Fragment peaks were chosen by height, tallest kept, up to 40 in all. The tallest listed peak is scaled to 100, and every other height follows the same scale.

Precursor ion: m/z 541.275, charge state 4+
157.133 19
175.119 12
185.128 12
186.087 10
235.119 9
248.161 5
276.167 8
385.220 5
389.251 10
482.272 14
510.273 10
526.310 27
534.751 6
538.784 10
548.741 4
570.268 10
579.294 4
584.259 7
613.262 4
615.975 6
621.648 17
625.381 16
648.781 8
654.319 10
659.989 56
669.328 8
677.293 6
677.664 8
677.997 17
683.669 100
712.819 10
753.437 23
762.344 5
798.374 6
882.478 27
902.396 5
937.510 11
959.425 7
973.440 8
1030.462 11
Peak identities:
m/z 175.119: y1
m/z 276.167: y2
m/z 389.251: y3
m/z 526.310: y4
m/z 625.381: y5
m/z 753.437: y6
m/z 882.478: y7
m/z 510.273: y8++
m/z 538.784: y9++
m/z 621.648: y15+++
m/z 659.989: y16+++
m/z 683.669: y17+++
m/z 185.128: b2
m/z 157.133: a2
Proposed sequence: IADQLREMEGHEQVHLTR
Reliability: 99%
Modified residues: none
Formula: C90H148N30O30S
Calculated monoisotopic mass: 2161.0698 Da
Bond coverage: 12 of 17
Protein match: 3-demethoxyubiquinol 3-hydroxylase (coq7, A0A0H3C8N7)
Protein positions: 52-69
Taxon: Caulobacter vibrioides
Precursor neutral mass: 2161.071 Da

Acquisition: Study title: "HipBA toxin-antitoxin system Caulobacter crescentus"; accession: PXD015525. The origin of the sample is Caulobacter vibrioides NA1000. Recorded for this sample: strain: NA1000; material: cells; genotype: wild type; time: exponential phase; medium: PYE; extract: SCX fraction, IMAC phosphopeptide enrichment. For digestion, trypsin was used. The peptide ions were fragmented by HCD; the mass spectrometer was Q Exactive.